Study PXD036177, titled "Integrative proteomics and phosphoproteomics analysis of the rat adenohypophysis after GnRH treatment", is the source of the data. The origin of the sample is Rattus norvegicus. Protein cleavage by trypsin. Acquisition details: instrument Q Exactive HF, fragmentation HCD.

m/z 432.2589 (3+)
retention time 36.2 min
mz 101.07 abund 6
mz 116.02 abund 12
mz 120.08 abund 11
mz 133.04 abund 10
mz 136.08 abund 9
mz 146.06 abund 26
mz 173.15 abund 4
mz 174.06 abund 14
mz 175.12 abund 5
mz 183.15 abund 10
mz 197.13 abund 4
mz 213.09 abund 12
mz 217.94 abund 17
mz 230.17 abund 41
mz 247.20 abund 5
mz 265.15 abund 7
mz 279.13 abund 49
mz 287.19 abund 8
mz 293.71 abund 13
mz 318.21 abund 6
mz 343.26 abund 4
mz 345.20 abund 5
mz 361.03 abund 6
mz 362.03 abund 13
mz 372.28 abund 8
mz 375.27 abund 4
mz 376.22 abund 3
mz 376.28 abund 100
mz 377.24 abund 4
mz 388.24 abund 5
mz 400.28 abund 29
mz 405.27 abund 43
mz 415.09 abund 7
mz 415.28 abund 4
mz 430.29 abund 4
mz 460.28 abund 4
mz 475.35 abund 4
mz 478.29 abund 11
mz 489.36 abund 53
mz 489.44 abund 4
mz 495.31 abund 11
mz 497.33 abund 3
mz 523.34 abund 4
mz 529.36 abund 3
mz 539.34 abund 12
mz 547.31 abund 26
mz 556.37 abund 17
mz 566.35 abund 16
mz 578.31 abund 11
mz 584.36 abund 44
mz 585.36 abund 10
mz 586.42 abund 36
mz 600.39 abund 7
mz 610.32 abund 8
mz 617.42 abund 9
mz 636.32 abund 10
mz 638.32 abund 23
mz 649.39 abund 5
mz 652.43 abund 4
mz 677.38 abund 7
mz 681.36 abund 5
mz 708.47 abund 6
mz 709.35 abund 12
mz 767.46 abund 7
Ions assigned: y1 +K(tmt) at 376.28, y2 +L at 489.36, y3 +P at 586.42, y3^2+ at 293.71, b1 +(tmt)-F at 377.24, b2 +T at 478.29, b3 +C(cam) at 638.32, b4 +A at 709.35, b2-18 at 460.28, a3 at 610.32, a4 at 681.36, imm F at 120.08, imm C(cam) at 133.04, whole tag at 230.17
Top candidate: (tmt)-FTC(cam)APLK(tmt) (prob. 99%)
PTMs: a TMT 6/10/11-plex tag on the N-terminus, carbamidomethylation on C3 and a TMT 6/10/11-plex tag on K7
Chemical formula: C54[13C]8H101N11[15N]2O14S
Precursor error: +2.2 ppm
Explained intensity: 38%
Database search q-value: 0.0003
Measured neutral mass: 1293.755 Da
Order not shown by the fragments: none